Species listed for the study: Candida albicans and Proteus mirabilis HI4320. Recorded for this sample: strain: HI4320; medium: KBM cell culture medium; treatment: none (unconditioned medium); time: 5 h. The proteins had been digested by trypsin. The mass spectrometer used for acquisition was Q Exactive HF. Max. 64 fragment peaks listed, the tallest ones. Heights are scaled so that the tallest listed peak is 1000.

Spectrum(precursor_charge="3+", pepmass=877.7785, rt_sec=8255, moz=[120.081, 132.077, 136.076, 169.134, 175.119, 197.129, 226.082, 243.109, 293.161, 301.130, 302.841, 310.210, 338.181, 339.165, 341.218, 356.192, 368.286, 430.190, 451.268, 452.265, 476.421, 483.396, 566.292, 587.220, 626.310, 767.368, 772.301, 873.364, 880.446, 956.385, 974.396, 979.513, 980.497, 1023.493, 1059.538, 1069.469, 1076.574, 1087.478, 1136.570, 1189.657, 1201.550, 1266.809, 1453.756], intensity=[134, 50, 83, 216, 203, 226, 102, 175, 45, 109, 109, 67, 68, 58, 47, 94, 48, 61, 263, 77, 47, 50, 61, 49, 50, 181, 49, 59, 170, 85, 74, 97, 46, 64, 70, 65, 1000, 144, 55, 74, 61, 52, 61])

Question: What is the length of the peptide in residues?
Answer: It has 24 residues.

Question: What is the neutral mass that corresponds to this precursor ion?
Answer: In daltons, 2630.314, from (m/z − 1.00728) × 3.

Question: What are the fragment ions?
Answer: 175.119 y(1) +R, 338.181 y(2) +Y, 451.268 y(3) +I, 566.292 y(4) +D, 767.368 y(6) +SN, 880.446 y(7) +L, 979.513 y(8) +V, 1076.574 y(9) +P, 1189.657 y(10) +L, 587.220 b(6), 772.301 b(8) +AN, 873.364 b(9) +T, 974.396 b(10) +T, 1087.478 b(11) +L, 1059.538 y(9)-NH3, 956.385 b(10)-H2O, 1069.469 b(11)-H2O, 1136.570 b(12)-CH4SO, 169.134 PV-CO internal, 197.129 PV internal, 243.109 NQ internal, 310.210 LPV internal, 341.218 LIN internal, 356.192 INQ internal, 430.190 LSND internal, 626.310 PVLSND internal, 136.076 imm Y

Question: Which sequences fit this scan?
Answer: STGM[Oxidation]GHANTTLINQLPVLSNDIYR (prob. 0.99)

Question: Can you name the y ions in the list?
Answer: y1, y2, y3, y4, y6, y7, y8, y9 and y10.

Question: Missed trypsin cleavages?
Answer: No site was missed.